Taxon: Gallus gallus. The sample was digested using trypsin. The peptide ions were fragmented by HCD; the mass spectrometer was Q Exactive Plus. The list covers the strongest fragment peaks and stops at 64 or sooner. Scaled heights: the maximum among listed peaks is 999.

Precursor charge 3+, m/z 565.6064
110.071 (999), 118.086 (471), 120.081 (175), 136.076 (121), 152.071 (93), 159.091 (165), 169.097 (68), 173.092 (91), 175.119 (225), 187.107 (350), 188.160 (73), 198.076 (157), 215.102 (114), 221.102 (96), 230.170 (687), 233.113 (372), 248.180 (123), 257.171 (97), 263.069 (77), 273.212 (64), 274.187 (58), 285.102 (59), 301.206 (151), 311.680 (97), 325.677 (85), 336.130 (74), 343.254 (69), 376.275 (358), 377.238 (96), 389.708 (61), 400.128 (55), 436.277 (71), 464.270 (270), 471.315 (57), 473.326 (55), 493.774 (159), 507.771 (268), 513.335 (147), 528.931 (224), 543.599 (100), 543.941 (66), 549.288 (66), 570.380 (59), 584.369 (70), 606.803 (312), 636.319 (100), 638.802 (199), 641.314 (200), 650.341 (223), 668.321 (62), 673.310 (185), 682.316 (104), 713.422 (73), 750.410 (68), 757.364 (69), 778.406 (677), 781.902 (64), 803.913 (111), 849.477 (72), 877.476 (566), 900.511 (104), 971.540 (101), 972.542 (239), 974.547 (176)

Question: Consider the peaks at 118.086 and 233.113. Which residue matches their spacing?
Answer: They sit 115.027 apart, and that matches aspartate (D) (residue mass 115.027).

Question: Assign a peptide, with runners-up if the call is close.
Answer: (+229.16)-AYWQVHM(+15.99)DSVDV
Confidence: 99%

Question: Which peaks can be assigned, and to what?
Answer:
* 110.071 = Imm-H
* 230.170 = intact tag
* 778.406 = b4
* 877.476 = b5
* 118.086 = y1
* 233.113 = y2
* 187.107 = int. SV
* 464.270 = b2
* 507.771 = b6^2
* 638.802 = b8^2
* 673.310 = b9-18^2
* 159.091 = Imm-W
* 301.206 = b1
* 136.076 = Imm-Y
* 215.102 = y2-18
* 682.316 = b9^2
* 263.069 = int. M(+15.99)D
* 849.477 = a5
* 436.277 = a2
* 169.097 = int. SV-18
* 750.410 = a4
* 273.212 = a1
* 285.102 = int. HM(+15.99)
* 400.128 = int. HM(+15.99)D